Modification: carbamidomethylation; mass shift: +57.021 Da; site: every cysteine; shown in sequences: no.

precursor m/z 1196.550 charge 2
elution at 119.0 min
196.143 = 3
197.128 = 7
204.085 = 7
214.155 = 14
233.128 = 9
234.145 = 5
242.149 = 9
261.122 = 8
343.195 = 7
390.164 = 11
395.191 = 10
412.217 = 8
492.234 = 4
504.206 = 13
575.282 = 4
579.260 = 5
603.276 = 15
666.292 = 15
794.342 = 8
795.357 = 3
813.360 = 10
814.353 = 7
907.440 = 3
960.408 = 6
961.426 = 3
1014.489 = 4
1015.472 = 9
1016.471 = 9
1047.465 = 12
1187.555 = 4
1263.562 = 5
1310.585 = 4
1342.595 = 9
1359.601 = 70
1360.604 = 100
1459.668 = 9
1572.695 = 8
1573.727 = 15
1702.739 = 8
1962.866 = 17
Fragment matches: [(234.145, "y2"), (492.234, "y4"), (579.260, "y5"), (666.292, "y6"), (813.360, "y7"), (1047.465, "y9"), (1263.562, "y11"), (1360.604, "y12"), (1459.668, "y13"), (1573.727, "y14"), (1702.739, "y15"), (1962.866, "y17"), (242.149, "b2"), (343.195, "b3"), (795.357, "y7-H2O"), (1342.595, "y12-H2O"), (412.217, "b4-H2O"), (1014.489, "b9-H2O"), (1015.472, "b9-NH3"), (214.155, "a2"), (1187.555, "prec-H2O++"), (197.128, "internal-VP"), (233.128, "internal-PY-CO"), (261.122, "internal-PY"), (390.164, "internal-PYE"), (504.206, "internal-PYEN"), (603.276, "internal-PYENV"), (1016.471, "b9-NH3 13C")]
Suggested sequence: QITSPYENVPSQ[+0.9840]SFFSSEESK [probable]
Mods: deamidation on Q12
Chemical formula: C105H154N24O40
Calculated mass: 2391.0754 Da
Intensity explained: 72%
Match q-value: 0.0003
Observed mass: 2391.085 Da
Residues the ladder does not order: Q1-I2, P5-Y6, S11-Q12, S13-F14, S20-K21

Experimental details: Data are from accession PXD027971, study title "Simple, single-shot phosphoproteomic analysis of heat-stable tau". Species listed for the study: Macaca mulatta and Rattus norvegicus. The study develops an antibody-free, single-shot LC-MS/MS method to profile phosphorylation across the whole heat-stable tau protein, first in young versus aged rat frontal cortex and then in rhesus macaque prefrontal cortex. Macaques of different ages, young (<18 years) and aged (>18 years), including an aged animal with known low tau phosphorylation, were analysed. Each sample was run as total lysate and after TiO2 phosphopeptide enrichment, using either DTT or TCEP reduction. The sample: material: dorsolateral prefrontal cortex; time: 15.5 years of age; age group: young; extract: heat-stable fraction, total lysate (unenriched). The protease used was trypsin. The experiment used Q Exactive as its mass spectrometer.